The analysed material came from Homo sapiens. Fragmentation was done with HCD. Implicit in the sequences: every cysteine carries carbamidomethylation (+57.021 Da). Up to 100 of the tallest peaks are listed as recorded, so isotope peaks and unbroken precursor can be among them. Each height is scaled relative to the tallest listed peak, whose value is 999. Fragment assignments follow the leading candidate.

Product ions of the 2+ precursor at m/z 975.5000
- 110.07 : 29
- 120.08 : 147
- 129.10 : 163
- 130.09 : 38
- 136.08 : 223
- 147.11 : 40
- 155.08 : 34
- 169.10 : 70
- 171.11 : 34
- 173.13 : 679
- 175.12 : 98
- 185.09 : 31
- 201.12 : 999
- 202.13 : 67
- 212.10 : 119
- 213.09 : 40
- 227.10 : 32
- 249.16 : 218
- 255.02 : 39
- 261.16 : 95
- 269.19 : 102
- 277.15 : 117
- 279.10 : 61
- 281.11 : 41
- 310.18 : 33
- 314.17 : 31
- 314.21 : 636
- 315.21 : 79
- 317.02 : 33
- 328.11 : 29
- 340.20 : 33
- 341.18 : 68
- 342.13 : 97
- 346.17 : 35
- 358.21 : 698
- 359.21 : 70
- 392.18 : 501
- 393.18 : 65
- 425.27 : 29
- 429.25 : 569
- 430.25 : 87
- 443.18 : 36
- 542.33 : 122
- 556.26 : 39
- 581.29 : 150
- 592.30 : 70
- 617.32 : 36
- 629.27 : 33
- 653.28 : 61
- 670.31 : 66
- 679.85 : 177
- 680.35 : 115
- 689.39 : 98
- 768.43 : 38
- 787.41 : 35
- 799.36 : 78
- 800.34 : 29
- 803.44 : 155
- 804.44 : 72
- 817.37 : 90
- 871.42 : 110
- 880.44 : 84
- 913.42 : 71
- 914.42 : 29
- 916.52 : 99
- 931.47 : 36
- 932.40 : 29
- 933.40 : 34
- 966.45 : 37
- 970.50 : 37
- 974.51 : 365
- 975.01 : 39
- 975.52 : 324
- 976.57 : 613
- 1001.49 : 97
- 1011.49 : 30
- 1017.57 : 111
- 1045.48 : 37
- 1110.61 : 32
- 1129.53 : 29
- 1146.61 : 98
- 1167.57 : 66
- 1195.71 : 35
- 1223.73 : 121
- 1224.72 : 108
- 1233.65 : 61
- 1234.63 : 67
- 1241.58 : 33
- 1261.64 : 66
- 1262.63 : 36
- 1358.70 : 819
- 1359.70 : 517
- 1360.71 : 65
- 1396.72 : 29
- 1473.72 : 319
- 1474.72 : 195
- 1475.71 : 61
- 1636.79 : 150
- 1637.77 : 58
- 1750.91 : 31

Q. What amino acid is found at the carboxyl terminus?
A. The residue is lysine (K).

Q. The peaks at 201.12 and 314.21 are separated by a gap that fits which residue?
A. For a gap of 113.09, the match is leucine or isoleucine (L/I), with residue mass 113.08.

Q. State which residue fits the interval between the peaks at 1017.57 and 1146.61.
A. The residue matching the gap of 129.04 is glutamate (E), residue mass 129.04.

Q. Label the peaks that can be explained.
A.
147.11: y1
261.16: y2
358.21: y3
429.25: y4
542.33: y5
689.39: y6
803.44: y7
916.52: y8
1017.57: y9
1146.61: y10
1261.64: y11
1358.70: y12
679.85: y12^2
1473.72: y13
1636.79: y14
201.12: b2
314.21: b3
592.30: b5
129.10: y1-H2O
130.09: y1-NH3
340.20: y3-H2O
341.18: y3-NH3
1129.53: b10-H2O
173.13: a2
169.10: AP internal
185.09: DP-CO internal
212.10: PN internal
213.09: DP internal
249.16: LY-CO internal
277.15: LY internal
279.10: YD internal
328.11: DPD internal
342.13: PDE internal
392.18: LYD internal
443.18: PDET internal
556.26: PDETL internal
670.31: PDETLN internal
120.08: imm(F)
136.08: imm(Y)
202.13: b2 13C
315.21: b3 13C
359.21: y3 13C
393.18: LYD internal 13C
430.25: y4 13C
680.35: y12^2 13C
804.44: y7 13C
1359.70: y12 13C
1360.71: y12 13C2
1474.72: y13 13C
1475.71: y13 13C2

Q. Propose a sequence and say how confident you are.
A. SILYDPDETLNFIAPNK
ID confidence: almost certain, 99%

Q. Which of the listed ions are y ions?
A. y1, y2, y3, y4, y5, y6, y7, y8, y9, y10, y11, y12, y13 and y14.